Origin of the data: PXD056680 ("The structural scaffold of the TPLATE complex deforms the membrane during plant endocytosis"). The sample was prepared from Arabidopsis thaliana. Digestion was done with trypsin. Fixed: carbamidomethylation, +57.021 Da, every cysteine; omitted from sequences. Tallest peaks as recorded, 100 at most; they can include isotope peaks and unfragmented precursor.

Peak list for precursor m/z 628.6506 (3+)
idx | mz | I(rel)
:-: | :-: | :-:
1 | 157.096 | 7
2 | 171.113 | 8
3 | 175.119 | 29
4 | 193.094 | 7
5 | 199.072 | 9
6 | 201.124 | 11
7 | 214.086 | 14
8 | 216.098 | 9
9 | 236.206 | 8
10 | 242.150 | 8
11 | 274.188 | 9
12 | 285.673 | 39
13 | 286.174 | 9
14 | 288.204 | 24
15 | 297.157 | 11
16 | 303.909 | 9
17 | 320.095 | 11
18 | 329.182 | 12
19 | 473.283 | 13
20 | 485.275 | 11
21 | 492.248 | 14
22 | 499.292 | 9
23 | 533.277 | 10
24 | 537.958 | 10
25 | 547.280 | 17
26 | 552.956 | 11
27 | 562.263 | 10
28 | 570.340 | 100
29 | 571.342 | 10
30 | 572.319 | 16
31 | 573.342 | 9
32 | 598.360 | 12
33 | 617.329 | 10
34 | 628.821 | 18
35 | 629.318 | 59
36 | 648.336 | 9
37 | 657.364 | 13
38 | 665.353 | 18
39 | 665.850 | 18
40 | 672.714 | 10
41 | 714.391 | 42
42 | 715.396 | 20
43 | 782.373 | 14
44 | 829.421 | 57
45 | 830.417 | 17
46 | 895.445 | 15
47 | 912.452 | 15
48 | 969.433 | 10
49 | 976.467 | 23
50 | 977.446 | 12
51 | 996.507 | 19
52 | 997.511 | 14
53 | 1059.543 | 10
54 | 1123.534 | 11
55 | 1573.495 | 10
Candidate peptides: {"VGLSGALYFM(+15.99)DGSPQAVR": "99%"}
Mods: oxidation on M10
Formula: C83H130N22O26S
Matched intensity: 53%
Bond coverage: 12 of 17
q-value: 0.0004
Measured neutral mass: 1882.930 Da
Peak annotations: y1 175.119, y2 274.188, y4 473.283, y5 570.340, y5++ 285.673, y6 657.364, y6++ 329.182, y7 714.391, y8 829.421, y9 976.467, y10 1123.534, y10++ 562.263, b2 157.096, b6 485.275, b7 598.360, y9-CH4SO 912.452, int GL 171.113, int LS 201.124, int SGA 216.098, int GAL 242.150, int PQA 297.157, y5++ iso1 286.174, y5 iso1 571.342, y7 iso1 715.396